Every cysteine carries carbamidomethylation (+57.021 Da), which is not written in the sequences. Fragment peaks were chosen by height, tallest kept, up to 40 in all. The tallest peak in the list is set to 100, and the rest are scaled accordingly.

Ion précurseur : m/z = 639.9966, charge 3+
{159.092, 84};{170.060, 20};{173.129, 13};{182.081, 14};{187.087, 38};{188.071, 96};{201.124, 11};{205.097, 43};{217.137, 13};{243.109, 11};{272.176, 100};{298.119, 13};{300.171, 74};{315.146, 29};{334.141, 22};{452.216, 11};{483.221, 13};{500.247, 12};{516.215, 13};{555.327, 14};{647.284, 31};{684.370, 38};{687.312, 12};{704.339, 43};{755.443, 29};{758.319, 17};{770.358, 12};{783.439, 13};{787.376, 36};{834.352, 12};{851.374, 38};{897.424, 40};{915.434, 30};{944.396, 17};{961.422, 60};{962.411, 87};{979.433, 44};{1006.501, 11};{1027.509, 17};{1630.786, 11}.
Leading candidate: GREVIEVEDVDRCTKL [highly likely, 90%]
Modified residues: only the fixed ones | Elemental formula: C79H136N24O29S | Calculated mass: 1916.9626 Da | Error: +2.8 ppm | Backbone bonds with an ion: 5 of 15 | Source protein: RuvB-like 1 (ruvb-1, O17607) | Species: Caenorhabditis elegans | Measured neutral mass: 1916.968 Da | Order taken from the database: G1-I5, V10-L16
Explained peaks: 555.33 = b5, 684.37 = b6, 755.44 = a7, 783.44 = b7, 1006.50 = y8, 1027.51 = b9

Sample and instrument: This one is from Caenorhabditis elegans. Sample details: strain: syp-4::ha(ie29); gfp::cosa-1(meIs8); genotype: HA-tagged SYP-4, GFP-tagged COSA-1; material: meiotic nuclei from germline; time: young adult (48 hours after L1); medium: peptone-enriched nematode growth medium with E. coli OP50; treatment: bait: anti-HA antibody (SYP-4::HA); extract: anti-HA immunoprecipitation, in-gel digestion. The protease used was chymotrypsin.